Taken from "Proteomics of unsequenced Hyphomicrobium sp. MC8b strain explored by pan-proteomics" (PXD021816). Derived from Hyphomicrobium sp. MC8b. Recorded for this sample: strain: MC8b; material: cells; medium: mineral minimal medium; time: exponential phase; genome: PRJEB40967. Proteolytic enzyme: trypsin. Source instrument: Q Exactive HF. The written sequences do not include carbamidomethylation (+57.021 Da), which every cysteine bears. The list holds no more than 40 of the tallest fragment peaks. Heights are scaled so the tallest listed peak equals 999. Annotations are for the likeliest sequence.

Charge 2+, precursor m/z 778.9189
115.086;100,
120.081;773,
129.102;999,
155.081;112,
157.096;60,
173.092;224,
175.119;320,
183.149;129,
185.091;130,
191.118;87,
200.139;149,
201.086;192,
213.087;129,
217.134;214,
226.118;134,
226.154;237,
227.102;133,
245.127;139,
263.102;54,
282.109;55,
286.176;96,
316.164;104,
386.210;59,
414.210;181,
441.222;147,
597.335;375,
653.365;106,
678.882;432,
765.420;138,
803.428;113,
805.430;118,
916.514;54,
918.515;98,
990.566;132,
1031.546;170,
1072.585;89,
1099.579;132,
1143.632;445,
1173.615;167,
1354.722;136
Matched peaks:
  120.081 imm F
  173.092 a2
  175.119 y1
  201.086 b2
  414.210 b4
  441.222 y3-NH3
  678.882 y11²⁺
  805.430 y6
  918.515 y7
  1099.579 b10
  1143.632 y9
Rank 1: AEGRPQIFLSPWR, 0.99
Formula: C72H109N21O18
Theoretical neutral mass: 1555.8259 Da
Precursor mass error: -1.7 ppm
Protein: Glutamate--tRNA ligase (gltX, A0A1I7NFV5)
Measured neutral mass: 1555.823 Da
Order not shown by the fragments: A1-E2, G3-R4, P5-Q6, F8-S10, P11-W12